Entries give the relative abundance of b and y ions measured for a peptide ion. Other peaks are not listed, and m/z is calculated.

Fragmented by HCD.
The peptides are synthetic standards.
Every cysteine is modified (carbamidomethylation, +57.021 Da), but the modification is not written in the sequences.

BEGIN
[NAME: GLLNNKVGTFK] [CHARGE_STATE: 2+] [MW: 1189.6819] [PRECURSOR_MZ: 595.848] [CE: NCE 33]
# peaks
* 147.113 <64%> (y1+)
* 171.113 <54%> (b2+)
* 284.197 <15%> (b3+)
* 294.181 <30%> (y2+)
* 395.229 <14%> (y3+)
* 397.232 <6%> (y7++)
* 452.250 <67%> (y4+)
* 454.253 <35%> (y8++)
* 510.795 <58%> (y9++)
* 551.319 <63%> (y5+)
* 567.338 <10%> (y10++)
* 679.414 <38%> (y6+)
* 739.446 <11%> (b7+)
* 793.457 <57%> (y7+)
* 796.468 <7%> (b8+)
* 897.515 <9%> (b9+)
* 907.500 <100%> (y8+)
* 1020.584 <50%> (y9+)
END

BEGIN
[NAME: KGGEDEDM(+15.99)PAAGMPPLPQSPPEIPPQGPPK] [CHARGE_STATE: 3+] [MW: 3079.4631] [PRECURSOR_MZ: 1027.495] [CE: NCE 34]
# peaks
* 244.166 <3%> (y2+)
* 341.218 <11%> (y3+)
* 398.240 <14%> (y4+)
* 487.215 <4%> (b5+)
* 523.708 <3%> (b10++)
* 530.295 <4%> (y10++)
* 578.822 <31%> (y11++)
* 587.738 <9%> (b12++)
* 622.338 <3%> (y12++)
* 623.351 <7%> (y6+)
* 720.404 <100%> (y7+)
* 731.284 <5%> (b7+)
* 833.488 <9%> (y8+)
* 878.320 <9%> (b8+)
* 888.488 <18%> (y17++)
* 1059.583 <14%> (y10+)
* 1156.636 <26%> (y11+)
* 1174.468 <7%> (b12+)
* 1305.509 <24%> (b13+)
* 1468.779 <9%> (y14+)
* 1612.698 <7%> (b16+)
END

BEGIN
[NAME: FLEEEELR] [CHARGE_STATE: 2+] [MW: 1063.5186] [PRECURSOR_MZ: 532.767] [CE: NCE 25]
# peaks
* 175.119 <3%> (y1+)
* 261.160 <37%> (b2+)
* 288.203 <6%> (y2+)
* 390.202 <6%> (b3+)
* 402.690 <2%> (y6++)
* 417.246 <4%> (y3+)
* 459.232 <5%> (y7++)
* 519.245 <2%> (b4+)
* 546.288 <10%> (y4+)
* 648.288 <1%> (b5+)
* 675.331 <25%> (y5+)
* 777.330 <1%> (b6+)
* 804.373 <100%> (y6+)
* 890.414 <1%> (b7+)
* 917.457 <12%> (y7+)
END

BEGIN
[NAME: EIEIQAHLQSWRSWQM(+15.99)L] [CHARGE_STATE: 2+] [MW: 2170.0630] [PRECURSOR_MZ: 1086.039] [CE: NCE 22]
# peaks
* 372.177 <59%> (b3+)
* 407.196 <48%> (y3+)
* 684.356 <40%> (b6+)
* 821.415 <44%> (b7+)
* 836.408 <42%> (y6+)
* 900.454 <53%> (y14++)
* 934.499 <45%> (b8+)
* 946.974 <78%> (b15++)
* 964.975 <79%> (y15++)
* 1020.491 <95%> (b16++)
* 1021.517 <33%> (y16++)
* 1022.488 <39%> (y7+)
* 1062.558 <74%> (b9+)
* 1109.520 <73%> (y8+)
* 1237.578 <100%> (y9+)
* 1350.662 <54%> (y10+)
* 1487.721 <77%> (y11+)
* 1558.758 <76%> (y12+)
END

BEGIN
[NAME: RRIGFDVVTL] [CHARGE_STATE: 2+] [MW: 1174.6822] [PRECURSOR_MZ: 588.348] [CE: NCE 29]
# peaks
* 132.102 <2%> (y1+)
* 233.150 <14%> (y2+)
* 373.209 <100%> (b6++)
* 422.743 <12%> (b7++)
* 472.277 <23%> (b8++)
* 522.801 <13%> (b9++)
* 745.410 <3%> (b6+)
* 844.479 <2%> (b7+)
* 943.547 <5%> (b8+)
END

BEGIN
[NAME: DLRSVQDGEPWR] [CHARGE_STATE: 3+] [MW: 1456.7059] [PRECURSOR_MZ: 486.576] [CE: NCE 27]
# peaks
* 175.119 <9%> (y1+)
* 229.118 <5%> (b2+)
* 229.629 <35%> (y3++)
* 236.629 <1%> (b4++)
* 286.164 <2%> (b5++)
* 350.193 <6%> (b6++)
* 361.198 <5%> (y2+)
* 380.175 <1%> (y6++)
* 385.219 <4%> (b3+)
* 407.706 <5%> (b7++)
* 436.217 <5%> (b8++)
* 444.204 <1%> (y7++)
* 458.251 <100%> (y3+)
* 472.251 <6%> (b4+)
* 500.738 <1%> (b9++)
* 571.320 <29%> (b5+)
* 587.294 <7%> (y4+)
* 615.305 <7%> (y10++)
* 644.315 <16%> (y5+)
* 699.378 <13%> (b6+)
* 759.342 <23%> (y6+)
* 814.405 <6%> (b7+)
* 871.427 <11%> (b8+)
* 887.401 <2%> (y7+)
* 1000.469 <5%> (b9+)
END

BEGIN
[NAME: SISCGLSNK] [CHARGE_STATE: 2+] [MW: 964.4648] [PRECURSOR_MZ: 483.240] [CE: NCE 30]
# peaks
* 147.113 <9%> (y1+)
* 201.123 <20%> (b2+)
* 261.156 <5%> (y2+)
* 288.155 <3%> (b3+)
* 339.666 <3%> (y6++)
* 348.188 <12%> (y3+)
* 383.182 <5%> (y7++)
* 439.724 <1%> (y8++)
* 461.272 <2%> (y4+)
* 505.208 <2%> (b5+)
* 518.293 <18%> (y5+)
* 678.324 <12%> (y6+)
* 765.356 <100%> (y7+)
END

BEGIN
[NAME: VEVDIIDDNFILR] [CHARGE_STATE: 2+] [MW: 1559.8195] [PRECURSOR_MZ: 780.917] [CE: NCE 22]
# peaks
* 175.119 <11%> (y1+)
* 229.118 <66%> (b2+)
* 288.203 <14%> (y2+)
* 328.187 <32%> (b3+)
* 401.287 <9%> (y3+)
* 443.214 <37%> (b4+)
* 503.272 <1%> (y8++)
* 548.355 <5%> (y4+)
* 556.298 <61%> (b5+)
* 559.814 <5%> (y9++)
* 617.327 <1%> (y10++)
* 662.398 <8%> (y5+)
* 666.862 <33%> (y11++)
* 669.382 <25%> (b6+)
* 731.383 <4%> (y12++)
* 777.425 <16%> (y6+)
* 784.409 <6%> (b7+)
* 892.452 <78%> (y7+)
* 899.436 <2%> (b8+)
* 1005.536 <100%> (y8+)
* 1013.479 <1%> (b9+)
* 1118.620 <17%> (y9+)
* 1160.547 <3%> (b10+)
* 1233.647 <32%> (y10+)
* 1273.631 <3%> (b11+)
* 1332.716 <20%> (y11+)
* 1386.715 <2%> (b12+)
* 1461.758 <1%> (y12+)
END

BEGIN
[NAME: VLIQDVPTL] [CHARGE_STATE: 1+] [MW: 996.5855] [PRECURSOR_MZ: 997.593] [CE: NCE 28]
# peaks
* 213.160 <22%> (b2+)
* 233.150 <3%> (y2+)
* 326.244 <17%> (b3+)
* 330.202 <51%> (y3+)
* 429.271 <11%> (y4+)
* 454.302 <12%> (b4+)
* 544.298 <1%> (y5+)
* 569.329 <100%> (b5+)
* 668.398 <45%> (b6+)
* 672.356 <4%> (y6+)
* 765.451 <2%> (b7+)
* 785.440 <2%> (y7+)
* 866.498 <1%> (b8+)
END

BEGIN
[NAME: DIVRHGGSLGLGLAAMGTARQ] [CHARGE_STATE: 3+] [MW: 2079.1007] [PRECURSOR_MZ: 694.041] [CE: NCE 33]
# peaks
* 147.076 <79%> (y1+)
* 229.118 <15%> (b2+)
* 303.178 <4%> (y2+)
* 328.187 <38%> (b3+)
* 368.198 <8%> (b7++)
* 374.215 <4%> (y3+)
* 403.203 <3%> (y8++)
* 411.714 <18%> (b8++)
* 468.257 <10%> (b9++)
* 475.262 <7%> (y4+)
* 484.288 <3%> (b4+)
* 496.767 <67%> (b10++)
* 532.284 <39%> (y5+)
* 553.309 <19%> (b11++)
* 573.308 <6%> (y12++)
* 581.820 <100%> (b12++)
* 621.347 <4%> (b5+)
* 663.324 <32%> (y6+)
* 673.881 <23%> (b14++)
* 678.368 <3%> (b6+)
* 734.361 <42%> (y7+)
* 803.430 <4%> (b17++)
* 805.398 <40%> (y8+)
* 822.422 <7%> (b8+)
* 918.483 <5%> (y9+)
* 935.506 <7%> (b9+)
* 975.504 <18%> (y10+)
* 992.527 <16%> (b10+)
* 1145.609 <4%> (y12+)
* 1162.633 <7%> (b12+)
END

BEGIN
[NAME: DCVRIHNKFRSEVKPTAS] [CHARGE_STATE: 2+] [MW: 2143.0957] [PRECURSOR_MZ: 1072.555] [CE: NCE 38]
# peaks
* 276.065 <29%> (b2+)
* 278.135 <7%> (y3+)
* 375.133 <9%> (b3+)
* 375.187 <49%> (y4+)
* 503.282 <15%> (y5+)
* 531.234 <28%> (b4+)
* 644.318 <7%> (b5+)
* 663.846 <8%> (b10++)
* 771.883 <18%> (b12++)
* 781.377 <12%> (b6+)
* 885.465 <54%> (b14++)
* 895.420 <12%> (b7+)
* 984.515 <10%> (b16++)
* 1015.042 <100%> (y17++)
* 1020.034 <19%> (b17++)
* 1023.515 <9%> (b8+)
* 1500.792 <8%> (y13+)
END

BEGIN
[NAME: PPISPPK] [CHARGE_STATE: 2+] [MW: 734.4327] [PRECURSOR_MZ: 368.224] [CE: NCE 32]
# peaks
* 147.113 <9%> (y1+)
* 195.113 <6%> (b2+)
* 244.166 <29%> (y2+)
* 308.197 <8%> (b3+)
* 319.697 <31%> (y6++)
* 341.218 <100%> (y3+)
* 395.229 <79%> (b4+)
* 428.250 <57%> (y4+)
* 492.282 <10%> (b5+)
* 541.334 <11%> (y5+)
* 589.334 <1%> (b6+)
* 638.387 <45%> (y6+)
END

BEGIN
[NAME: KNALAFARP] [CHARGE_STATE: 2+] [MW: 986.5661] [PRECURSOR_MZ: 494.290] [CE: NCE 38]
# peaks
* 116.071 <40%> (y1+)
* 243.145 <11%> (b2+)
* 272.172 <8%> (y2+)
* 314.182 <8%> (b3+)
* 343.209 <10%> (y3+)
* 427.266 <2%> (b4+)
* 436.759 <2%> (b8++)
* 490.277 <27%> (y4+)
* 561.314 <71%> (y5+)
* 674.398 <45%> (y6+)
* 716.409 <3%> (b7+)
* 745.436 <79%> (y7+)
* 859.478 <100%> (y8+)
END